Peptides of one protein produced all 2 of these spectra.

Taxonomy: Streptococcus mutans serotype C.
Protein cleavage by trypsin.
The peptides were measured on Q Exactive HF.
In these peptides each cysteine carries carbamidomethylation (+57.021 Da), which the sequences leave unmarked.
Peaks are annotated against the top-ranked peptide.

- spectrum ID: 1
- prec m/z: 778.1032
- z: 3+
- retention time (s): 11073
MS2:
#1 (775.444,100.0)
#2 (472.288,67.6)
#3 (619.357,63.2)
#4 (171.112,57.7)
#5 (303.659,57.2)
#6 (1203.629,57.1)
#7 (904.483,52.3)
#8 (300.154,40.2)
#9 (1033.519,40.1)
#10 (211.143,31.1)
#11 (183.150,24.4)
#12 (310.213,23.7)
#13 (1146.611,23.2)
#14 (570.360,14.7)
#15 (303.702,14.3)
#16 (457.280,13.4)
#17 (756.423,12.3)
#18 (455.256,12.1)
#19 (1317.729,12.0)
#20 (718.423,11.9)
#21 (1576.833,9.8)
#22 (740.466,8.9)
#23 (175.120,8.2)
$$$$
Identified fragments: {"b2": 171.112, "y1": 175.120, "int(PI-CO)": 183.150, "int(PI)": 211.143, "b3": 300.154, "int(PIV)": 310.213, "y4-NH3": 455.256, "int(FPIV)": 457.280, "y4": 472.288, "int(PIVFL)": 570.360, "y5": 619.357, "y6": 718.423, "b7": 756.423, "y7": 775.444, "y8": 904.483, "y9": 1033.519, "y10": 1146.611, "y11": 1203.629}
Likeliest peptide: GLEFPIVFLIGLEEGVFPLSR (0.99)

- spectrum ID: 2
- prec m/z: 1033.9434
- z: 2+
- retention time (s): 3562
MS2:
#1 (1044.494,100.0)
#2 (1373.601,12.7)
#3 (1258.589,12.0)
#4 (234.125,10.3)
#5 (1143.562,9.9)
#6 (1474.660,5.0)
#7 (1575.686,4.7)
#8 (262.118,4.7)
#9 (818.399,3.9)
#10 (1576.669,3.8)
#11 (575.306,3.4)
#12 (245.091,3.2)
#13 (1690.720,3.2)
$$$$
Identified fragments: {"a2": 234.125, "b2-NH3": 245.091, "b2": 262.118, "y5": 575.306, "y7": 818.399, "y9": 1044.494, "y10": 1143.562, "y11": 1258.589, "y12": 1373.601, "y13": 1474.660, "y15": 1690.720}
Likeliest peptide: NFDDTTDDVPENETGLER (0.99)

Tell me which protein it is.
ATP-dependent DNA helicase (pcrA, A0AAX1K3J8).

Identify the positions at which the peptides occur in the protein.
NFDDTTDDVPENETGLER (516-533), GLEFPIVFLIGLEEGVFPLSR (567-587).

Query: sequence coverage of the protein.
Of the 758 residues in the protein, the peptides cover 39, or 5%.